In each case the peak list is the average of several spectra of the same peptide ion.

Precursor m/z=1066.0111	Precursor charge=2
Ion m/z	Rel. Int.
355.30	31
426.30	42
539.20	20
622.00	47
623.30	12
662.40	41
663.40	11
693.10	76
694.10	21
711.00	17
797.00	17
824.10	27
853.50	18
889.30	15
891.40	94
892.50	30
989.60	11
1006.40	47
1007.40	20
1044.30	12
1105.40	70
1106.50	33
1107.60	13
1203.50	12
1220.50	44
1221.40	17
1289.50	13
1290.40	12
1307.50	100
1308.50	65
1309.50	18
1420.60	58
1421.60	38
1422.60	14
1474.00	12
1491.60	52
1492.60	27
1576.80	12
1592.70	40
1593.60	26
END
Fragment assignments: 662.40 = y5, 891.40 = y7, 1006.40 = y8, 1105.40 = y9, 1220.50 = y10, 1307.50 = y11, 1420.60 = y12, 711.00 = y12(2+), 1491.60 = y13, 1592.70 = y14, 797.00 = y14(2+), 853.50 = y15(2+), 889.30 = y16(2+), 355.30 = b4, 426.30 = b5, 539.20 = b6, 1203.50 = y10-NH3, 1289.50 = y11-H2O, 623.30 = b7-NH3, 663.40 = y5 13C, 892.50 = y7 13C, 1007.40 = y8 13C, 1106.50 = y9 13C, 1221.40 = y10 13C, 1290.40 = y11-H2O 13C, 1308.50 = y11 13C, 1421.60 = y12 13C, 1492.60 = y13 13C, 1593.60 = y14 13C
Rank 1: Q(-17.03)ATAALTALSDVDNDEETRK, probability 99%
Modifications: cyclisation to pyroglutamate on Q1; Monoisotopic mass: 2130.0077 Da; From protein: Mechanosensitive channel MscK (mscK, P77338); Residues: 104-123

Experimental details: The sample is from Escherichia coli. Fragmentation was carried out by CID. Expect fragment mass errors of up to 0.5 m/z.